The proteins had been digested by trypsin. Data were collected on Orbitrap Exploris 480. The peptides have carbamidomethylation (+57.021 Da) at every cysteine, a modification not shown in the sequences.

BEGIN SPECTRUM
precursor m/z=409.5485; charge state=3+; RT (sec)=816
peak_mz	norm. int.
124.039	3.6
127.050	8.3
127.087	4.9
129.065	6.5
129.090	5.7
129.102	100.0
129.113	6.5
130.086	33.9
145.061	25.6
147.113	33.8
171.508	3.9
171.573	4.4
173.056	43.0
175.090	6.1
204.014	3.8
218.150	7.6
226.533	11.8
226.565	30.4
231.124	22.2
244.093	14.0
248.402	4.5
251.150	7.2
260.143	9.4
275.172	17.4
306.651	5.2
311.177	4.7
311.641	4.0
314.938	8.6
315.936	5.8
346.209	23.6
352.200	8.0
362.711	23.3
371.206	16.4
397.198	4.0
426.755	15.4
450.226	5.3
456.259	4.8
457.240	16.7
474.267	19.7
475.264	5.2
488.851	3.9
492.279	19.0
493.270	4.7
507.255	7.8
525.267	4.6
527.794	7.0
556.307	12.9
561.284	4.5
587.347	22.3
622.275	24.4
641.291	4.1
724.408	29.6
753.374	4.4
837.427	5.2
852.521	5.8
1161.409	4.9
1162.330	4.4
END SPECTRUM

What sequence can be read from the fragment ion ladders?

The neutral mass calculated from the precursor m/z 409.5485 and charge 3+ is 1225.624 Da.

Here is the y series, read from the C-terminus and starting from water plus a proton (19.018):
y1 147.113: +128.095 = K
y2 218.150: +71.037 = A
y3 275.172: +57.022 = G
y4 346.209: +71.037 = A
y5 474.267: +128.058 = Q
y6 587.347: +113.080 = L/I
y7 724.408: +137.061 = H
What is left from the last y ion to MH+: 502.22 = a stretch that the mass alone does not identify

Series: b; read from: N-terminus; start: a proton (1.007):
b2 173.056: +172.049 = a mass that would fit D + G
b3 244.093: +71.037 = A
b ion 753.374: +509.281 = a stretch that the mass alone does not identify

The complement of y 724.408 lies 259.14 from b 244.093: a mass that would fit K + M

Partial sequence: <172.049>A<259.14>HLQAGAK. Each L may be isoleucine.

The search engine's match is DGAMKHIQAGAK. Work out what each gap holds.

172.049 Da is DG, whose residues add up to 172.048.
259.14 Da is MK, whose residues add up to 259.135.
Peptide mass: 1225.624 Da (calculated).

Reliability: almost certain
Identified fragments: 129.065 internal-GA, 129.102 y1-H2O, 130.086 y1-NH3, 145.061 a2, 147.113 y1, 173.056 b2, 218.150 y2, 244.093 b3, 251.150 internal-HI, 260.143 internal-MK, 275.172 y3, 311.641 b6-H2O++, 346.209 y4, 352.200 y10+++, 362.711 y7++, 371.206 y11+++, 426.755 y8++, 457.240 y5-NH3, 474.267 y5, 492.279 y9++, 527.794 y10++, 556.307 y11++, 587.347 y6, 622.275 b6-H2O, 724.408 y7, 753.374 b7